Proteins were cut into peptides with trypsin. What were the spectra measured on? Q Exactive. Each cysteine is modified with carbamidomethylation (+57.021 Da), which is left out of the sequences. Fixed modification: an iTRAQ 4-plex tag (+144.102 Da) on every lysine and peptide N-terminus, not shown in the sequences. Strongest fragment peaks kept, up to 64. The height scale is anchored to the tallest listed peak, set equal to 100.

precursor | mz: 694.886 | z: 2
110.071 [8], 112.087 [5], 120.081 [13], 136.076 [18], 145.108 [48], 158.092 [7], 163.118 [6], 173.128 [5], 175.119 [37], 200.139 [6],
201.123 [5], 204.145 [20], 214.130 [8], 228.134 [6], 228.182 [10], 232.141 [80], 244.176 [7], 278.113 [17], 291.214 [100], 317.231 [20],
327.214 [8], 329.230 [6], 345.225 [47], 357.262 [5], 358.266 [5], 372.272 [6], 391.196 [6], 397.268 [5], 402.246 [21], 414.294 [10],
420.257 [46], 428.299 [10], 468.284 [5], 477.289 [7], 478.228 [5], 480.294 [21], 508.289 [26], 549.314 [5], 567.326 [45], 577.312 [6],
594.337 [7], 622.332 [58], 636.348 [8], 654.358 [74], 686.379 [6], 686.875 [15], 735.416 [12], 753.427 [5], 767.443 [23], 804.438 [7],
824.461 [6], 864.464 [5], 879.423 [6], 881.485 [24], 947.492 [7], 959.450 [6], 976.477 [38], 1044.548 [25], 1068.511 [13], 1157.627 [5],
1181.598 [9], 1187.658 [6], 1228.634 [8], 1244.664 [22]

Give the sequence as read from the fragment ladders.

The precursor, m/z 694.886 with charge state 2+, has neutral mass 1387.757 Da.

y fragments, read from the C-terminus, starting with one water and one proton (19.018):
y1 291.214: +272.196 = K(+144.10)
y2 420.257: +129.043 = E
y3 567.326: +147.069 = F
y4 654.358: +87.032 = S
y5 767.443: +113.085 = L/I
y6 881.485: +114.042 = N
y7 1044.548: +163.063 = Y
y8 1157.627: +113.079 = L/I
Spacing between the final y ion and MH+: 231.14 = S with the terminal +144.10

b series read N-terminus first; origin at a proton (1.007):
b1 232.141: +231.134 = S with the terminal +144.10
b2 345.225: +113.084 = L/I
b3 508.289: +163.064 = Y
b4 622.332: +114.043 = N
b5 735.416: +113.084 = L/I

The peptide that matches is SIYNISFEK, with a calculated mass of 1387.759 Da. The ladders do not distinguish L from I.

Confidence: 0.99
Peak annotations:
291.21  y1
420.26  y2
567.33  y3
654.36  y4
767.44  y5
881.49  y6
1044.55  y7
1157.63  y8
232.14  b1
345.23  b2
508.29  b3
622.33  b4
735.42  b5
402.25  y2-H2O
549.31  y3-H2O
636.35  y4-H2O
864.46  y6-NH3
327.21  b2-H2O
804.44  b6-H2O
204.15  a1
317.23  a2
480.29  a3
594.34  a4
686.38  precursor-NH3^2
173.13  int(IS-CO)
200.14  int(NI-CO)
201.12  int(IS)
228.13  int(NI)
278.11  int(YN)
391.20  int(IYN)
478.23  int(YNIS)
120.08  F immonium
136.08  Y immonium
145.11  intact tag